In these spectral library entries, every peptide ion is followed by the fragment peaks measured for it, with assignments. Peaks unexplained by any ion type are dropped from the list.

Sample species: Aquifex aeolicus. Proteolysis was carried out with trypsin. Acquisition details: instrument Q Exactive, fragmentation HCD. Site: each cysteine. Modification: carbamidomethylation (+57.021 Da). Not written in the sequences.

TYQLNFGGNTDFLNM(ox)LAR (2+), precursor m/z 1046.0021
175.119 | 19% <y1>; 237.123 | 61% <a2>; 242.150 | 15% <int QL>; 246.156 | 18% <y2>; 265.118 | 34% <b2>;
292.129 | 17% <int YQ>; 356.191 | 16% <int QLN>; 393.176 | 85% <b3>; 506.266 | 26% <b4>; 603.278 | 15% <b5-NH3>;
733.408 | 15% <y6>; 767.374 | 19% <b6>; 880.470 | 31% <y7>; 995.495 | 19% <y8>; 1096.545 | 20% <y9>;
1203.609 | 21% <y11-CH4SO>; 1210.586 | 15% <y10>; 1260.633 | 76% <y12-CH4SO>; 1267.610 | 27% <y11>; 1324.633 | 100% <y12>;
1407.705 | 38% <y13-CH4SO>; 1471.700 | 49% <b13>; 1521.744 | 43% <y14-CH4SO>; 1585.743 | 53% <b14>; 1634.835 | 19% <y15-CH4SO>;
1698.831 | 22% <y15>
Estimated confidence: confident, 99%

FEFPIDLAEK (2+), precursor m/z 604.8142
183.149 | 8% <int PI-CO>; 211.143 | 5% <int PI>; 249.123 | 94% <a2>; 277.118 | 100% <b2>; 300.155 | 5% <int DLA>;
326.171 | 18% <int PID>; 347.192 | 11% <y3>; 393.224 | 43% <y7++>; 439.256 | 10% <int PIDL>; 460.276 | 13% <y4>;
466.758 | 12% <y8++>; 510.293 | 11% <int PIDLA>; 575.302 | 18% <y5>; 639.333 | 10% <int PIDLAE>; 688.385 | 16% <y6>;
785.439 | 100% <y7>; 932.508 | 53% <y8>; 1061.553 | 6% <y9>
Estimated confidence: confident, 99%

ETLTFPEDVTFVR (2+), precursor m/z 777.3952
175.119 | 4% <y1>; 187.144 | 3% <int TL-CO>; 197.128 | 4% <int TL-H2O>; 203.102 | 3% <a2>; 213.087 | 11% <b2-H2O>;
215.139 | 5% <int TL>; 231.096 | 7% <b2>; 326.171 | 9% <b3-H2O>; 344.182 | 3% <b3>; 427.218 | 15% <b4-H2O>;
445.231 | 4% <b4>; 481.750 | 9% <y8++>; 522.304 | 3% <y4>; 555.285 | 4% <y9++>; 574.288 | 3% <b5-H2O>;
621.372 | 9% <y5>; 736.398 | 6% <y6>; 865.440 | 5% <y7>; 962.493 | 100% <y8>; 1109.561 | 26% <y9>;
1210.609 | 18% <y10>; 1323.692 | 4% <y11>
Estimated confidence: confident, 99%

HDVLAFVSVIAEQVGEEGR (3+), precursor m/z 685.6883
157.133 | 18% <int LA-CO>; 175.119 | 14% <y1>; 185.129 | 14% <int LA>; 201.087 | 16% <int AE>; 232.140 | 17% <y2>;
361.183 | 20% <y3>; 426.224 | 60% <b8-H2O++>; 435.229 | 14% <b8++>; 475.758 | 38% <b9-H2O++>; 490.222 | 15% <y4>;
536.283 | 35% <b5>; 541.309 | 17% <b10++>; 547.247 | 100% <y5>; 646.315 | 51% <y6>; 683.350 | 56% <b6>;
774.374 | 38% <y7>; 782.419 | 29% <b7>; 851.438 | 79% <b8-H2O>; 869.452 | 30% <b8>; 903.415 | 61% <y8>;
950.508 | 40% <b9-H2O>; 968.519 | 27% <b9>; 974.452 | 93% <y9>; 1081.605 | 12% <b10>; 1087.537 | 40% <y10>
Estimated confidence: confident, 99%

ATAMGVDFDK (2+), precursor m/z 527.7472
155.082 | 54% <b2-H2O>; 173.092 | 35% <b2>; 226.119 | 54% <b3-H2O>; 244.129 | 17% <b3>; 262.139 | 14% <y2>;
272.124 | 9% <int GVD>; 391.198 | 11% <y3-H2O>; 409.206 | 25% <y3>; 524.233 | 27% <y4>; 623.306 | 12% <y5>;
680.325 | 100% <y6>; 811.364 | 51% <y7>; 882.400 | 75% <y8>
Estimated confidence: confident, 99%